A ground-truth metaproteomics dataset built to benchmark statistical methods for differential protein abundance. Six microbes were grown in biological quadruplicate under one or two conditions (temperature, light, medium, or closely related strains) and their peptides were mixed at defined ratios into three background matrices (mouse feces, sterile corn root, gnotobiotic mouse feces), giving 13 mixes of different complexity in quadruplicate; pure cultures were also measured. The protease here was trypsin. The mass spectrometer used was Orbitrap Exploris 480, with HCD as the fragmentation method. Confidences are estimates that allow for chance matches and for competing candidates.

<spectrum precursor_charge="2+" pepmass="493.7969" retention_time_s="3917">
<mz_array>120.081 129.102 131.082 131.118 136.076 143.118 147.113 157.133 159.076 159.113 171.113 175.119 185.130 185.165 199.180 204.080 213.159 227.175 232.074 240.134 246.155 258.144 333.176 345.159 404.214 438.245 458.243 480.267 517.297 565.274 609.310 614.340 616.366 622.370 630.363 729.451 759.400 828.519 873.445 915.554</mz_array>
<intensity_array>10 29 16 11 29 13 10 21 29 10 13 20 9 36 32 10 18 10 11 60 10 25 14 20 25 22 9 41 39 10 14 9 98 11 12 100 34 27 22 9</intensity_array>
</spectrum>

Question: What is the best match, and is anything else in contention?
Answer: ASVIVLAGEK
Estimated confidence: 0.99
Other possibilities: n/a

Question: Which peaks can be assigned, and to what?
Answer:
  147.11 y_1
  333.18 y_3
  404.21 y_4
  517.30 y_5
  616.37 y_6
  729.45 y_7
  828.52 y_8
  915.55 y_9
  159.08 b_2
  258.14 b_3
  129.10 y_1-H2O
  240.13 b_3-H2O
  131.08 a_2
  157.13 LA-CO internal
  185.13 LA internal
  185.17 VI-CO internal
  213.16 VI internal
Likely also present: IC[Carbamidomethyl]AILDGVYDNKEPHAR [z=4] - y_1 175.12, y_2 246.16, b_3 345.16, b_4 458.24, y_4 480.27, y_5 609.31